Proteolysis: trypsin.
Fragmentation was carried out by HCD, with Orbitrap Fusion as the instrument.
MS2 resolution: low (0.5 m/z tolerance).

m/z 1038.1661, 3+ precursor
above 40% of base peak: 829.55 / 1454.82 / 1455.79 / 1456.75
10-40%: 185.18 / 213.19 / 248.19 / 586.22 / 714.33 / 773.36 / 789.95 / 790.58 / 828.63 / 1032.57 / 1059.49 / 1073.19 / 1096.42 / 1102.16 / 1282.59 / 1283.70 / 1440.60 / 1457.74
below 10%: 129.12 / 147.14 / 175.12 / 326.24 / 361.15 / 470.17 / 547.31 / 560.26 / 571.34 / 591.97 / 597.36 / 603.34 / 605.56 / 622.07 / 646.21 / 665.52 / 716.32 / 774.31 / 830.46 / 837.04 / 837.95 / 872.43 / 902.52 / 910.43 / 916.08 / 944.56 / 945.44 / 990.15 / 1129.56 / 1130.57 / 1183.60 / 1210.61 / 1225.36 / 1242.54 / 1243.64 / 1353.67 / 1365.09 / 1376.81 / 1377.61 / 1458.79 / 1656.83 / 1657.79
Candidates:
1) TRAAGEKPENGVFWESAGEGEYTVADITK	very high
Precursor mass error: -0.7 ppm
Backbone bonds with an ion: 15 of 28
Residues the ladder does not order: T1-E6, P8-V12, F13-E15, G20-E21, A25-D26
Fragment matches:
129.12: y1-H2O
147.14: y1
248.19: y2
361.15: y3
547.31: y5
586.22: b6
646.21: y6
714.33: b7
837.04: b15(2+)
910.43: y8
916.08: b17(2+)
944.56: b18(2+)
1096.42: y10
1102.16: b21(2+)
1183.60: b22(2+)
1210.61: b12
1282.59: y12
1353.67: y13
1376.81: b26(2+)
1440.60: y14